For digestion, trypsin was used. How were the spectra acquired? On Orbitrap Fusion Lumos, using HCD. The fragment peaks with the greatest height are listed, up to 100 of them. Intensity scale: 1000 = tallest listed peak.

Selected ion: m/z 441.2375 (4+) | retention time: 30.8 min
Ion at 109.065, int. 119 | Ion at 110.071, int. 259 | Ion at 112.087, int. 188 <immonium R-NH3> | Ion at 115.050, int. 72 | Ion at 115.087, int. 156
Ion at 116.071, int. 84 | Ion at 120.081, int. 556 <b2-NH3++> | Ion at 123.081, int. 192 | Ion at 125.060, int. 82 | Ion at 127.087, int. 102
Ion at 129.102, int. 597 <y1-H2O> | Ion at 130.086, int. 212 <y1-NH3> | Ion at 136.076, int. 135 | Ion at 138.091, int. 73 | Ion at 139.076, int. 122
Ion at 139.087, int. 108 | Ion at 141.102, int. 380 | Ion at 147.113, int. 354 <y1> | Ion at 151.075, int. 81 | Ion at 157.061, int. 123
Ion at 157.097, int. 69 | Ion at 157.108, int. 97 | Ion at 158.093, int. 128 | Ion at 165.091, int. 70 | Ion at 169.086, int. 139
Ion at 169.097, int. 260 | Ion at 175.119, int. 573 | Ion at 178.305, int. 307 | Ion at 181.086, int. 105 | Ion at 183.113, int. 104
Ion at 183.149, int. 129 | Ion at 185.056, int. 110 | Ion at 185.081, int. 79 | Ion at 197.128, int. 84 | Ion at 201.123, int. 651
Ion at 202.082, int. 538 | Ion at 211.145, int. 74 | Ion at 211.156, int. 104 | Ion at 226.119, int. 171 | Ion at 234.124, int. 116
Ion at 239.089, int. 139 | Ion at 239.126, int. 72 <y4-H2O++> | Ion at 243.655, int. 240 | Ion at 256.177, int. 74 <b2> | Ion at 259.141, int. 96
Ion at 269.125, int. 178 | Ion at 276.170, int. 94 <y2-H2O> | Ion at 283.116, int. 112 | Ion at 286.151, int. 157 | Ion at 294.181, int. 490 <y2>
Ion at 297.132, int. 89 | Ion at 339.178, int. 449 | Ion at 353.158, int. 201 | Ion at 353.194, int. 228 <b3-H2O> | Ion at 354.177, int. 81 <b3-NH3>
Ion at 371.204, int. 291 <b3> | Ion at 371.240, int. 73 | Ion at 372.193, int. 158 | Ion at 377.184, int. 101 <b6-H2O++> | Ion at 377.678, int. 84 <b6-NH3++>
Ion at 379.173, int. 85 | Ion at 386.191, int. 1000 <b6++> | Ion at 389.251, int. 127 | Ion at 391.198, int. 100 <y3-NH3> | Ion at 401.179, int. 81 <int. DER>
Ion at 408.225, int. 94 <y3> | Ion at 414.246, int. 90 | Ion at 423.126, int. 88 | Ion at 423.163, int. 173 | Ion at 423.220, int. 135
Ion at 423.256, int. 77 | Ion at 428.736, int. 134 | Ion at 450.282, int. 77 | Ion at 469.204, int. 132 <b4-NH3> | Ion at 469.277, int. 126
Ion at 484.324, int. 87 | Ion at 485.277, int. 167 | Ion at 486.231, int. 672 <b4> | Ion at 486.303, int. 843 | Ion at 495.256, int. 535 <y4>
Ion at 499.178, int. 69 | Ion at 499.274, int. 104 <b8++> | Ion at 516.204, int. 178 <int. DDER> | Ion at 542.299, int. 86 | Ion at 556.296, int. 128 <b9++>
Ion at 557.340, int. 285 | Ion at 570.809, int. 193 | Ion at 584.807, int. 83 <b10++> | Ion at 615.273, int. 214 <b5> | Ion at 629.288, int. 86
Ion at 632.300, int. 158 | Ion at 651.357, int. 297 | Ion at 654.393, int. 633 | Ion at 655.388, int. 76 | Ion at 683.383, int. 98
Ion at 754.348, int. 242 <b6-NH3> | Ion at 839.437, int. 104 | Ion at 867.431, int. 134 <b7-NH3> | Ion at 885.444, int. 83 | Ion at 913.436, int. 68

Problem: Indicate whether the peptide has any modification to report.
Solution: Negative.

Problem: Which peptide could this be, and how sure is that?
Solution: RVDDERIINGVSNFK [0.99]

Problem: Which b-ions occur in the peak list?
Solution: b2, b3, b4, b5, b6, b8, b9 and b10.